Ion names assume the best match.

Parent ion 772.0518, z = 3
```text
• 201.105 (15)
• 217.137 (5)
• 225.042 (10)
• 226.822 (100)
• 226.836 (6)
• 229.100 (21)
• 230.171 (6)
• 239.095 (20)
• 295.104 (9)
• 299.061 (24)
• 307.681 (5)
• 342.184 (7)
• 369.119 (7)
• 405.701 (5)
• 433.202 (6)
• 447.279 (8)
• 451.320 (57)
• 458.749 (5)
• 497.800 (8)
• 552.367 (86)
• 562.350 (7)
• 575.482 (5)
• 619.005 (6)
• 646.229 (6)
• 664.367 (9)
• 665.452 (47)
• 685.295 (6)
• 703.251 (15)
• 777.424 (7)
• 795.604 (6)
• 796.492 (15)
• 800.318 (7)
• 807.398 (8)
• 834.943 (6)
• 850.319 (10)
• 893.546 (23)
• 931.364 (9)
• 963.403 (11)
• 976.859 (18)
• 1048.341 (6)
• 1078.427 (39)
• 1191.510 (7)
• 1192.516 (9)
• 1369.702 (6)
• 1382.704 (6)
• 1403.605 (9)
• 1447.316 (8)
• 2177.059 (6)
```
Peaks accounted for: [(451.320, "y1"), (552.367, "y2"), (665.452, "y3"), (796.492, "y4"), (893.546, "y5"), (447.279, "y5²⁺"), (497.800, "y6²⁺"), (646.229, "b5"), (703.251, "b6"), (850.319, "b7"), (963.403, "b8"), (1078.427, "b9"), (1191.510, "b10"), (1403.605, "b12-H2O"), (201.105, "internal PM-CO"), (229.100, "internal PM"), (342.184, "internal PML"), (1192.516, "b10 13C")]
Candidate: FMDDHGFLDIETPMLTK(tmtpro) (near certain)
Mods: a TMTpro tag on K17
Precursor mass error: -0.4 ppm
Matched intensity: 54%
Measured neutral mass: 2313.134 Da
Order not shown by the fragments: F1-H5

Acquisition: The digesting enzyme was trypsin. The peptides were measured on Orbitrap Fusion Lumos.